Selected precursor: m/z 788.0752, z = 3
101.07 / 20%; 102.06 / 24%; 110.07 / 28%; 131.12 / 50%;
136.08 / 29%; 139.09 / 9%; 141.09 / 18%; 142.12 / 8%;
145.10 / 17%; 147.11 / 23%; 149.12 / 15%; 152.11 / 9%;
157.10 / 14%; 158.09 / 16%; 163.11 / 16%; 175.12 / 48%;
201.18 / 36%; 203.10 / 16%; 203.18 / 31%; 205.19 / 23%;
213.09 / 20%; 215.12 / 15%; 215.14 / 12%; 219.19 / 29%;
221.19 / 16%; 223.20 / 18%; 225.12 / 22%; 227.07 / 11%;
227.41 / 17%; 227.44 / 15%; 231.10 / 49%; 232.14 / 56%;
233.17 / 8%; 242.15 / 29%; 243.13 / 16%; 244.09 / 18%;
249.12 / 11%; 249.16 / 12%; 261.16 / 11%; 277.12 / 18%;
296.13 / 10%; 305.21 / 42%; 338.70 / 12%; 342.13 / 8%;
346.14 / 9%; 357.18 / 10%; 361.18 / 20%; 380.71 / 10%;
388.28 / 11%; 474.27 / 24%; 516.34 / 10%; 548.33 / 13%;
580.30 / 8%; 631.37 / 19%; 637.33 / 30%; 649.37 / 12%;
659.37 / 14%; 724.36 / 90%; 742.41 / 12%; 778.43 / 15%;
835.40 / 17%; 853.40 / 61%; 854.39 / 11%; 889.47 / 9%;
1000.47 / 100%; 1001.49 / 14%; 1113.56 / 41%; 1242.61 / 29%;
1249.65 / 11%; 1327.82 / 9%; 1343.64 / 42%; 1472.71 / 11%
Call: LQDK(itraq8)TETELFESYIEGR
Estimated confidence: 99%
Elemental formula: C97[13C]7H164N25[15N]O36
Calculated mass: 2361.2007 Da
Mass error: +1.3 ppm
Intensity explained: 59%
Bonds covered: 14 of 16
Source protein: Prothrombin (F2, A0A452FX21)
Protein's organism: Capra hircus
Observed mass: 2361.204 Da
Residues whose order the peaks leave open: L1-Q2, K4-T5
Identified fragments: 175.12 [y1]; 232.14 [y2]; 361.18 [y3]; 474.27 [y4]; 637.33 [y5]; 724.36 [y6]; 853.40 [y7]; 1000.47 [y8]; 1113.56 [y9]; 1242.61 [y10]; 1343.64 [y11]; 1472.71 [y12]; 242.15 [b2]; 357.18 [b3]; 1249.65 [b8]; 158.09 [y1-NH3]; 215.12 [y2-NH3]; 835.40 [y7-H2O]; 225.12 [b2-NH3]; 203.10 [internal TE-CO]; 213.09 [internal TE-H2O]; 215.14 [internal EL-CO]; 231.10 [internal TE]; 233.17 [internal LF-CO]; 243.13 [internal EL]; 244.09 [internal QD]; 249.12 [internal FE-CO]; 261.16 [internal LF]; 277.12 [internal FE]; 778.43 [internal DK(itraq8)TE]; 101.07 [imm(Q)]; 102.06 [imm(E)]; 136.08 [imm(Y)]

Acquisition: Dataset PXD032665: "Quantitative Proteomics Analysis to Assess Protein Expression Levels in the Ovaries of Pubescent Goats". The sample was sourced from Capra hircus. Experimental condition: strain: Anhui white goat; material: ovary; itraq mix: prepubertal and pubertal ovaries. The proteins were cleaved with trypsin. Instrument: Q Exactive HF.